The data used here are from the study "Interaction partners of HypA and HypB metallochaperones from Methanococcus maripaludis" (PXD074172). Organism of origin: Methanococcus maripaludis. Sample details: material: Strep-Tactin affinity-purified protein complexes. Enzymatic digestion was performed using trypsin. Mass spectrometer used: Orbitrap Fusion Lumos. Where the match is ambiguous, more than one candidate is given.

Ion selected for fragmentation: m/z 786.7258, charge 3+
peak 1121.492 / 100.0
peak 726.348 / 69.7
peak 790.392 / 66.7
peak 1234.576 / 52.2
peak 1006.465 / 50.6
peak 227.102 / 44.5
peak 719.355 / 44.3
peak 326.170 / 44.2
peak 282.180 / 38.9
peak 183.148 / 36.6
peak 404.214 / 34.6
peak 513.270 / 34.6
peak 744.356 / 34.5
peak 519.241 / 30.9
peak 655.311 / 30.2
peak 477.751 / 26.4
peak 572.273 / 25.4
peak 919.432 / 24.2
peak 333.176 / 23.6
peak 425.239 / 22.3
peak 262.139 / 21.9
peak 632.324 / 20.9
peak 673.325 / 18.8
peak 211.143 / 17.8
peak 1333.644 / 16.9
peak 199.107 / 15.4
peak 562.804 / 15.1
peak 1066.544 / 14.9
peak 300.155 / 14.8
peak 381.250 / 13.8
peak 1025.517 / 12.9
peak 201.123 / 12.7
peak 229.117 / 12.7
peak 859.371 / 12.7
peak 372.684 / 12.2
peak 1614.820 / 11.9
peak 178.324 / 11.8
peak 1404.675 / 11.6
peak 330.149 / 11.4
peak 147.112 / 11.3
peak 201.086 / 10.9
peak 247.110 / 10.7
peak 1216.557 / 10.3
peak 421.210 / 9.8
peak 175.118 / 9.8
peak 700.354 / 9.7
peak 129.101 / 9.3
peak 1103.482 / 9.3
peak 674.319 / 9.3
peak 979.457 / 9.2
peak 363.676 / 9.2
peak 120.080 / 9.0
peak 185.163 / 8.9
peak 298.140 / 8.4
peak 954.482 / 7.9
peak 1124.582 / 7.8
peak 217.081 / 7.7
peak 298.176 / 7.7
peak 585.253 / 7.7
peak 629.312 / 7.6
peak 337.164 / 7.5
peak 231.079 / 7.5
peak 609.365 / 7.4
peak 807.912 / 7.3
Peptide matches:
1. (+26)-EAVVM(ox)TAPIAVLDSEASLDAADK [fair, 80%]
2. another sequence or form [speculative, 20%]
Fragment annotation: 147.112 is y(1), 262.139 is y(2), 333.176 is y(3), 404.214 is y(4), 519.241 is y(5), 632.324 is y(6), 719.355 is y(7), 790.392 is y(8), 919.432 is y(9), 1006.465 is y(10), 1121.492 is y(11), 1234.576 is y(12), 1333.644 is y(13), 1404.675 is y(14), 1614.820 is y(16), 807.912 is y(16)²⁺, 1066.544 is y(21)²⁺, 227.102 is b(2), 326.170 is b(3), 425.239 is b(4), 572.273 is b(5), 673.325 is b(6), 744.356 is b(7), 954.482 is b(9), 1025.517 is b(10), 129.101 is y(1)-H2O, 1103.482 is y(11)-H2O, 1216.557 is y(12)-H2O, 655.311 is b(6)-H2O, 726.348 is b(7)-H2O, 199.107 is a(2), 298.176 is a(3), 183.148 is internal PI-CO, 201.086 is internal EA, 201.123 is internal SL, 211.143 is internal PI, 217.081 is internal SE, 229.117 is internal LD, 247.110 is internal VM(ox), 282.180 is internal API, 300.155 is internal LDA, 381.250 is internal PIAV